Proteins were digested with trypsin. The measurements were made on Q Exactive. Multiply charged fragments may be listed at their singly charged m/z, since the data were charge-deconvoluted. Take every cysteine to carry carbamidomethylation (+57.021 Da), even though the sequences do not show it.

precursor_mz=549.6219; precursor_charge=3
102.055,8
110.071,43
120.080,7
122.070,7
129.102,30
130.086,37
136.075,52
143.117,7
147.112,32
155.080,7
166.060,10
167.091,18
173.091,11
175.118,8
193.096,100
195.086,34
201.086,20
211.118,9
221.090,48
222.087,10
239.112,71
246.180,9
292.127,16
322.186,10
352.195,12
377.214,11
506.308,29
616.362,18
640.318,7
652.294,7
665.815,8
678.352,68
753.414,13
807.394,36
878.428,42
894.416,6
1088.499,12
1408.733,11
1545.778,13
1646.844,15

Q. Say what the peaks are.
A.
| m/z | ion |
|---|---|
| 147.112 | y1+ +K |
| 246.180 | y2+ +V |
| 616.362 | y6+ |
| 753.414 | y7+ +H |
| 377.214 | y7++ |
| 1408.733 | y13+ |
| 1545.778 | y14+ +H |
| 239.112 | b2+ +TH |
| 352.195 | b3+ +L |
| 652.294 | b6+ +QDG |
| 894.416 | b8+ +IE |
| 1088.499 | b10+ +HG |
| 665.815 | b12++ +IE |
| 129.102 | y1-H2O+ |
| 130.086 | y1-NH3+ |
| 211.118 | a2+ |
| 1646.844 | precursor+ |
| 102.055 | imm(E) |
| 110.071 | imm(H) |

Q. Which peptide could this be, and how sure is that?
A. THLQDGIEHGIEAVK (0.99)

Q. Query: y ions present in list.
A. y1, y2, y6, y7, y13 and y14.

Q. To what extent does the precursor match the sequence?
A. Referenced to the computed m/z of 549.6214, the error is +0.9 ppm.